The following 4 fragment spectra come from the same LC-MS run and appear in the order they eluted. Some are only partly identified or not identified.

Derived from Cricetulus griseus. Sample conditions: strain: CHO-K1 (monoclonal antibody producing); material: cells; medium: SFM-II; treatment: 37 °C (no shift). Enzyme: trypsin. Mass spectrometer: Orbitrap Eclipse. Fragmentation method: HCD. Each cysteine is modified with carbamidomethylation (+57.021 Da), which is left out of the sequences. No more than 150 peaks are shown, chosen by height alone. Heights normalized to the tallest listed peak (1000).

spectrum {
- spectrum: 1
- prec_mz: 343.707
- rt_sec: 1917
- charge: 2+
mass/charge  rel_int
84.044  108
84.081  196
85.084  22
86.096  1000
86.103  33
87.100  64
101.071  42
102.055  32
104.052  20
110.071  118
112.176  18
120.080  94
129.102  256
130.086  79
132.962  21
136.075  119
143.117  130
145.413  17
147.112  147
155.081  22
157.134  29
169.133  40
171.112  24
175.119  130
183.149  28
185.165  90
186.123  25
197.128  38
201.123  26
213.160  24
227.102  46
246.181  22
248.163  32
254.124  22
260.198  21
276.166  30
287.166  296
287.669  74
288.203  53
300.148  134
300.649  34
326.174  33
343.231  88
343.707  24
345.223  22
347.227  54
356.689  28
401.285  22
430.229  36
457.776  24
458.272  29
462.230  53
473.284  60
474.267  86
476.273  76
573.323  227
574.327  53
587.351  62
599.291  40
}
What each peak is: no ion series assigned
Sequences that fit: no reliable match

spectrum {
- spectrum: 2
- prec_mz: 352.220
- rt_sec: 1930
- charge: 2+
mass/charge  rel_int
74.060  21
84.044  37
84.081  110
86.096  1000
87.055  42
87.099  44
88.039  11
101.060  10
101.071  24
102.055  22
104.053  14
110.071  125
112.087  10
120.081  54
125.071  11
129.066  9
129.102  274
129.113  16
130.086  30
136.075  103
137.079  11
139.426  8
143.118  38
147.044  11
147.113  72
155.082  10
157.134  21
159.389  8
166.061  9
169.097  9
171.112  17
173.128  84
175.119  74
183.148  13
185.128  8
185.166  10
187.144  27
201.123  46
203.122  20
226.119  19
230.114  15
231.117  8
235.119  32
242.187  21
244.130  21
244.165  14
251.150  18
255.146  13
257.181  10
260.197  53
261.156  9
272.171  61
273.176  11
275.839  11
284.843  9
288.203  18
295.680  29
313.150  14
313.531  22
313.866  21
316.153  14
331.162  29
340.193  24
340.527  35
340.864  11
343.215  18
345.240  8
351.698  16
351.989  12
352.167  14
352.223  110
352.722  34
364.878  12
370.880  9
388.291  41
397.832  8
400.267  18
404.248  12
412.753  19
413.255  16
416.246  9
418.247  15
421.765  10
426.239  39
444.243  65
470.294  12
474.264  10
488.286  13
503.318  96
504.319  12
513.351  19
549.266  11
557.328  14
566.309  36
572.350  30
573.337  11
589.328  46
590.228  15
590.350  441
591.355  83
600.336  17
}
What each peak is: no ion series assigned
Sequences that fit: none found

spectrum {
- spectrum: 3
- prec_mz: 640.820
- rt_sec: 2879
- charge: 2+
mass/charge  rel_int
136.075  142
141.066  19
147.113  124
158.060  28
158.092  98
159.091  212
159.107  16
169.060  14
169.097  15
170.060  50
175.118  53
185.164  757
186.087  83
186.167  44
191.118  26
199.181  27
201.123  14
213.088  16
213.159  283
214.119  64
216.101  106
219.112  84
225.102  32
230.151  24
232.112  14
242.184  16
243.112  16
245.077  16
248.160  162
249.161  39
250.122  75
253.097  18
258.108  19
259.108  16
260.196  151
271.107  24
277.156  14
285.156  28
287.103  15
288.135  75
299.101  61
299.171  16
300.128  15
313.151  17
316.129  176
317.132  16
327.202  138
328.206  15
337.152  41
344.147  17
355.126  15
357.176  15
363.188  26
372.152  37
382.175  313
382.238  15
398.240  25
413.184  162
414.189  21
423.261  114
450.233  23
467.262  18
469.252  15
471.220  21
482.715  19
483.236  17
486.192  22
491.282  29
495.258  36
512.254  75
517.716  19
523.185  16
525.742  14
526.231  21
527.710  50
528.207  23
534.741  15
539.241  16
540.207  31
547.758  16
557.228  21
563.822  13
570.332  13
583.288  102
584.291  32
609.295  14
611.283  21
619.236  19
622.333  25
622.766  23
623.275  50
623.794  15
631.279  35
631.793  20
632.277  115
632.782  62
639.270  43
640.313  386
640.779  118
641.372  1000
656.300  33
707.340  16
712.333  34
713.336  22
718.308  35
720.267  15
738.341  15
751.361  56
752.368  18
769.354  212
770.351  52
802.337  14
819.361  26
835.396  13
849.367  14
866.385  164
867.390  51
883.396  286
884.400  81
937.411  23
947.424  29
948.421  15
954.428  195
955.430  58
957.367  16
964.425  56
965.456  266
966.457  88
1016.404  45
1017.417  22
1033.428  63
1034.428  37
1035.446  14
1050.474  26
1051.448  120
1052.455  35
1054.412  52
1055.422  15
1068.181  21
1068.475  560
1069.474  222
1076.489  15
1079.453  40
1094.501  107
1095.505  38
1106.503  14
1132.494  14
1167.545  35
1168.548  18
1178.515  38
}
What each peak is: 185.164 = a2, 1068.475 = y9, 213.159 = b2, 1069.474 = y9 isotope, 769.354 = y6, 147.113 = y1, 1051.448 = y9-NH3, 751.361 = y6-H2O, 770.351 = y6 isotope, 186.167 = a2 isotope, 495.258 = b5-NH3, 1052.455 = y9-NH3 isotope, 491.282 = y4, 285.156 = LGN internal, 1050.474 = y9-H2O, 622.333 = y5, 526.231 = y9-NH3++, 752.368 = y6-H2O isotope, 242.184 = a3, 300.128 = GNQ internal, 534.741 = y9++, 525.742 = y9-H2O++
Sequences that fit: {"VLGNQM[Oxidation]MSEKK": "unlikely", "VLNGQM[Oxidation]MSEKK": "unlikely"}
Likely also present: WEVDEMKDTK (2+), giving 248.160 = y2, 316.129 = b2, 363.188 = y3, 866.385 = y7, 965.456 = y8, 1033.428 = b8, 1094.501 = y9

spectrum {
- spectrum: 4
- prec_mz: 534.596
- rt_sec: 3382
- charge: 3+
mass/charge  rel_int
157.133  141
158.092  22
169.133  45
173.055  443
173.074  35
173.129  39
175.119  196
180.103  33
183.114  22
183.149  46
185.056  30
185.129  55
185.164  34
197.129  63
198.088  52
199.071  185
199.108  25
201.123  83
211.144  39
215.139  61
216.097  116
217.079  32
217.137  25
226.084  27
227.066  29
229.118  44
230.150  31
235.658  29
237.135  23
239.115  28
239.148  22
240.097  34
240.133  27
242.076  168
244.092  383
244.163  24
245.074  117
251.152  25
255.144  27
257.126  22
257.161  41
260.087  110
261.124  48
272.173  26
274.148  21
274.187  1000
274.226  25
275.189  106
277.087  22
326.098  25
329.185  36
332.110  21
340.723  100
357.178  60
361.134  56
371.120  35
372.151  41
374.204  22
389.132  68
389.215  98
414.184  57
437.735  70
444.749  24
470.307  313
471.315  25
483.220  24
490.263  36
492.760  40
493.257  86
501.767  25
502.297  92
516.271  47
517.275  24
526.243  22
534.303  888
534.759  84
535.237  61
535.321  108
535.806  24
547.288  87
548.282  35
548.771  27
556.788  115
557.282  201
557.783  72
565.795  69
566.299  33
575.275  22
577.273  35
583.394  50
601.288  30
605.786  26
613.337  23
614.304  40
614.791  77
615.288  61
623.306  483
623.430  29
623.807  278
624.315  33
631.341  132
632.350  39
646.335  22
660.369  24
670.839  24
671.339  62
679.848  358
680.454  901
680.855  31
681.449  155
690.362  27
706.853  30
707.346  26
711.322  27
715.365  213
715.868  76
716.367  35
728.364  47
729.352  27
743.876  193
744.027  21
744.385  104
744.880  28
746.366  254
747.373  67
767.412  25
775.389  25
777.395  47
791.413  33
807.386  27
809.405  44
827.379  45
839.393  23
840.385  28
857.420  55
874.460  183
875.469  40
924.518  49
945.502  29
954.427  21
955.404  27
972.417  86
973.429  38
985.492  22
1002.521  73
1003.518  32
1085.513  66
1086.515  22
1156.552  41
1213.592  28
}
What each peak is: no ion series assigned
Sequences that fit: none found
A peptide near this m/z would explain some peaks: GSDEPLPVVR (2+), giving 175.119 = y1, 260.087 = b3, 274.187 = y2, 389.132 = b4, 470.307 = y4, 583.394 = y5, 924.518 = y8